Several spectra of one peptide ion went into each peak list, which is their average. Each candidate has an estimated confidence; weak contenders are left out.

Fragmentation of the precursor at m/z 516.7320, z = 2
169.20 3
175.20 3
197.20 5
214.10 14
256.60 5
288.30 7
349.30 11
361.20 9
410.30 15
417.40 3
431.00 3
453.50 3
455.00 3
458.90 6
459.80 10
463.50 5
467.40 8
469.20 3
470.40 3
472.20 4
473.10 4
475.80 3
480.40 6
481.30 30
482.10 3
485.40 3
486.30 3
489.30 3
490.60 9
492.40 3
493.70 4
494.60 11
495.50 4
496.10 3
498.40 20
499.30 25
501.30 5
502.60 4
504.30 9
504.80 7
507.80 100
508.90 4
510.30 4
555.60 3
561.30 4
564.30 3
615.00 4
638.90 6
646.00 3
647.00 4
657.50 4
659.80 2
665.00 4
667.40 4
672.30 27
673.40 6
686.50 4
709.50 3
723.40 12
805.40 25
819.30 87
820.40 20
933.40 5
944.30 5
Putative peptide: VNFC(cam)YSSR (0.99)
Modified residues: carbamidomethylation on C4
Elemental formula: C44H65N13O14S
Theoretical neutral mass: 1031.4495 Da
Intensity explained: 52%
Protein: Flavohemoprotein (SPAC869.02c, Q9URY5)
Protein's organism: Schizosaccharomyces pombe
Marked peaks: y1 (175.20) | b2-NH3 (197.20) | b2 (214.10) | y4(2+) (256.60) | y3 (349.30) | b3 (361.20) | y6(2+) (410.30) | y7(2+) (467.40) | b4-NH3 (504.30) | precursor-H2O(2+) (507.80) | y5 (672.30) | y5 M+1 (673.40) | y6 (819.30) | y6 M+1 (820.40) | y7 (933.40)

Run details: The specimen is from Schizosaccharomyces pombe. Fragmentation: CID. Fragment tolerance: 0.5 m/z.